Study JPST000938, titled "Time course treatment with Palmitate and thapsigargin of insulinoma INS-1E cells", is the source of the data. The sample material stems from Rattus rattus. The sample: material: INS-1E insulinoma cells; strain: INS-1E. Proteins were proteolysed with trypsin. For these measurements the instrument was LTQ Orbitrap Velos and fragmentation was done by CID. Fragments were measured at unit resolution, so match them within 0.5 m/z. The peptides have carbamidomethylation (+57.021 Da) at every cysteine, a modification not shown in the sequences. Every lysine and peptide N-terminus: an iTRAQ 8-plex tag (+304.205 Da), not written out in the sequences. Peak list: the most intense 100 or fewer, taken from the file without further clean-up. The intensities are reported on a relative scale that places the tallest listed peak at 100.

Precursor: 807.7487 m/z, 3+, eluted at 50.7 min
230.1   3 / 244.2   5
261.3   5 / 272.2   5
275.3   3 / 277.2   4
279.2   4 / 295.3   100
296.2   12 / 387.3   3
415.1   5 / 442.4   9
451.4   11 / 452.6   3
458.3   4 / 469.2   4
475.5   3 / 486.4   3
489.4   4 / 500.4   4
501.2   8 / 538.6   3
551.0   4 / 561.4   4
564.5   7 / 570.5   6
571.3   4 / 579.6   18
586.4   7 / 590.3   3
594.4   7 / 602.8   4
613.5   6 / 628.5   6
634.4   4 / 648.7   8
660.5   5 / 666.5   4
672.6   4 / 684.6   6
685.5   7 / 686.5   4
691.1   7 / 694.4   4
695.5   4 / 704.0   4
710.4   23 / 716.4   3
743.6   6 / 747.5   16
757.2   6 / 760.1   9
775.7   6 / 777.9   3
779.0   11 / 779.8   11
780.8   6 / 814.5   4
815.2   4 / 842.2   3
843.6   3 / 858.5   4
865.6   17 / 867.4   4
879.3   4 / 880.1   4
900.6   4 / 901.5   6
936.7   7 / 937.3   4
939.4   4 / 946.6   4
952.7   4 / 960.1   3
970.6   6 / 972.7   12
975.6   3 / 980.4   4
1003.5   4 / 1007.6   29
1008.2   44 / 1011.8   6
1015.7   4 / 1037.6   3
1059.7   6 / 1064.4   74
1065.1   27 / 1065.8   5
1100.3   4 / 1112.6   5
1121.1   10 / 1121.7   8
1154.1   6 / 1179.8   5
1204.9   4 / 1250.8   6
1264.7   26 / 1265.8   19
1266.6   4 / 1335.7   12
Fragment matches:
y2	295.3
y8	865.6
y12	1264.7
y13	1335.7
b6	900.6
b9++	579.6
b12++	743.6
b13++	779.0
b14++	814.5
b19++	1064.4
b20++	1121.1
y2-H2O	277.2
y10 or b18++	1007.6
y12 iso1	1265.8
Rank 1: ERPAAAVSAPCAAAEDAAILY, probability 99%
Calculated mass: 2420.2313 Da | Share of listed intensity explained: 39% | Cleavages seen: 8 of 20 | Precursor neutral mass: 2420.224 Da | Order not shown by the fragments: E1-A6, V7-S8, P10-A12, E15-I19